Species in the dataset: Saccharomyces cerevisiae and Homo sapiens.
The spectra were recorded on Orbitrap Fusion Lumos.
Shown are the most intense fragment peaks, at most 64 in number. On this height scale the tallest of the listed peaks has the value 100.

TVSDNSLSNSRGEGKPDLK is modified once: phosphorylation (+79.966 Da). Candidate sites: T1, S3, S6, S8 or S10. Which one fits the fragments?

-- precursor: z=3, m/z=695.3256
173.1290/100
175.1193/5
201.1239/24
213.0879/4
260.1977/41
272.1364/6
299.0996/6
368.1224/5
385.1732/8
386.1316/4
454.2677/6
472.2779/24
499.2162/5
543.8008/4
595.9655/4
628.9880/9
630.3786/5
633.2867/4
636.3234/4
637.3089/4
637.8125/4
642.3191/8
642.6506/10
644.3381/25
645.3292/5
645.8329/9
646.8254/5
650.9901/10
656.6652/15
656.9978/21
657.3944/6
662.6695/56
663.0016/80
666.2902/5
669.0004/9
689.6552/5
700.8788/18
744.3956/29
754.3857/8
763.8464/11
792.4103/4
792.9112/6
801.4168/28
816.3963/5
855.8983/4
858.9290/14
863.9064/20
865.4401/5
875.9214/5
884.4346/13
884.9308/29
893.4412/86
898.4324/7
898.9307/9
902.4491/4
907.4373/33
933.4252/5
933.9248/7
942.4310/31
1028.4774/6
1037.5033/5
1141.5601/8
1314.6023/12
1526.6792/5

Compatible with b_2+ at 201.1239 and y_17++ at 942.4310: S3. Not compatible: T1. S3 accounts for y_14++ at 744.3956, y_15++ at 801.4168 and y_16++ at 858.9290, which S6 cannot do. Fits S3, not S8: y_12++ at 644.3381, y_14++ at 744.3956 and y_15++ at 801.4168. Site = S3; peptide = TVS[+79.9663]DNSLSNSRGEGKPDLK.

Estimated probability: 98%
Ions assigned: [(173.1290, "a_2+"), (201.1239, "b_2+"), (213.0879, "internal PD"), (260.1977, "y_2+"), (368.1224, "b_3+"), (385.1732, "b_4-H3PO4+"), (454.2677, "y_4-H2O+"), (472.2779, "y_4+"), (499.2162, "b_5-H3PO4+"), (543.8008, "y_10++"), (644.3381, "y_12++"), (657.3944, "y_6+"), (662.6695, "p-H3PO4+++"), (663.0016, "p-H3PO4+++ isotope"), (689.6552, "p-NH3+++"), (700.8788, "y_13++"), (744.3956, "y_14++"), (792.4103, "y_15-H2O++"), (792.9112, "y_15-NH3++"), (801.4168, "y_15++"), (858.9290, "y_16++"), (863.9064, "b_17-H3PO4++"), (893.4412, "y_17-H3PO4++"), (933.4252, "y_17-H2O++"), (933.9248, "y_17-NH3++"), (942.4310, "y_17++")]